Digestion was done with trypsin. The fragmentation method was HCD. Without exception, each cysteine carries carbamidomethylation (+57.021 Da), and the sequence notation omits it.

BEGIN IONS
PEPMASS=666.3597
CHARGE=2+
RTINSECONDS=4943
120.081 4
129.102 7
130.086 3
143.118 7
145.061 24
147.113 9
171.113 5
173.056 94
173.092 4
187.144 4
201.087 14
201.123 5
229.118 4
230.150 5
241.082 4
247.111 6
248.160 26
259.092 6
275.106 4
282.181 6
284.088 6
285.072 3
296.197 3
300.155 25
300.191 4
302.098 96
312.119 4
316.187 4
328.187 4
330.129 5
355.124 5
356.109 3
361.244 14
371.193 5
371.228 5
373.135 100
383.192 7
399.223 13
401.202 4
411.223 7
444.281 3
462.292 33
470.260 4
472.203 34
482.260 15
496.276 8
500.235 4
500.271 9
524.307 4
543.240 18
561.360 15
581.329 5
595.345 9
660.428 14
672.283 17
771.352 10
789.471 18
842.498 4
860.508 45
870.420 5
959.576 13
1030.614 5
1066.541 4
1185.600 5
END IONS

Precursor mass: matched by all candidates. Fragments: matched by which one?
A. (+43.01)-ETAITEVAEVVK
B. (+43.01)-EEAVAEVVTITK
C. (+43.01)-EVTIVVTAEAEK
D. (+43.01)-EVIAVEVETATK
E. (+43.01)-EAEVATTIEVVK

B; (+43.01)-EEAVAEVVTITK.

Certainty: 0.99
Assigned peaks: y1 +K 147.113, y2 +T 248.160, y3 +I 361.244, y4 +T 462.292, y5 +V 561.360, y6 +V 660.428, y7 +E 789.471, y8 +A 860.508, y9 +V 959.576, y10 +A 1030.614, b1 +(+43.01)-E 173.056, b2 +E 302.098, b3 +A 373.135, b4 +V 472.203, b5 +A 543.240, b6 +E 672.283, b7 +V 771.352, b8 +V 870.420, b11 +TIT 1185.600, y1-H2O 129.102, y1-NH3 130.086, y2-H2O 230.150, y4-H2O 444.281, y8-H2O 842.498, b2-H2O 284.088, b3-H2O 355.124, b10-H2O 1066.541, a1 145.061, internal AV-CO 143.118, internal AV 171.113, internal EA-CO 173.092, internal EA 201.087, internal VT 201.123, internal EV 229.118, internal VVT-H2O 282.181, internal EAV 300.155, internal VVT 300.191, internal TIT 316.187, internal EVV 328.187, internal EAVA 371.193, internal VAEV 399.223